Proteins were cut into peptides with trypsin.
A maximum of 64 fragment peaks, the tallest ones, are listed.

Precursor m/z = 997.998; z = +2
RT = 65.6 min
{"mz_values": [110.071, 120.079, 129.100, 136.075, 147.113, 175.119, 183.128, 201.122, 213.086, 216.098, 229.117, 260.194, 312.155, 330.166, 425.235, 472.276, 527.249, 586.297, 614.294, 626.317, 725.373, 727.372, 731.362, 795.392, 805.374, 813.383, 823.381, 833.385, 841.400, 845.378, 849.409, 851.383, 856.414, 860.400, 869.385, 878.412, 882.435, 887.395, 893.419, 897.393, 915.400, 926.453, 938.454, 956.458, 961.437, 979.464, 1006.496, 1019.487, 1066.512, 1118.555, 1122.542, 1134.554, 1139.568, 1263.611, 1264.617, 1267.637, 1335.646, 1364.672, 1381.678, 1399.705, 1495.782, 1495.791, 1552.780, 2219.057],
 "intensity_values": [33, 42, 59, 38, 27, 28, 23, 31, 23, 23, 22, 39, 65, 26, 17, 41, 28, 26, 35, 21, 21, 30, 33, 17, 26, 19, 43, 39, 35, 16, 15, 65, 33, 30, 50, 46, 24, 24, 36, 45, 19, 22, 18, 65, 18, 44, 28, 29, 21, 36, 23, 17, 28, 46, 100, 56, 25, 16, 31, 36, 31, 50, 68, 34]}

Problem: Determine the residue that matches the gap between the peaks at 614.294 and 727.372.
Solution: A difference of 113.078 is observed; it matches leucine or isoleucine (L/I), residue mass 113.084.

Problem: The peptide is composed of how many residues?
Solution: 17 residues.

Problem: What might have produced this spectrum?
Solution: SLEFHLEYVFNGSPDIK
Probability: 99%
Also possible: none

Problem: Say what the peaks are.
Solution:
* 312.155 = b3-H2O+
* 120.079 = imm. F
* 472.276 = y4+
* 260.194 = y2+
* 136.075 = imm. Y
* 1118.555 = b9+
* 614.294 = b5+
* 110.071 = imm. H
* 856.414 = b7+
* 201.122 = b2+
* 1381.678 = y12+
* 727.372 = b6+
* 860.400 = y8-NH3+
* 1019.487 = b8+
* 1139.568 = y10+
* 147.113 = y1+
* 586.297 = a5+
* 330.166 = b3+
* 1122.542 = y10-NH3+
* 1364.672 = y12-NH3+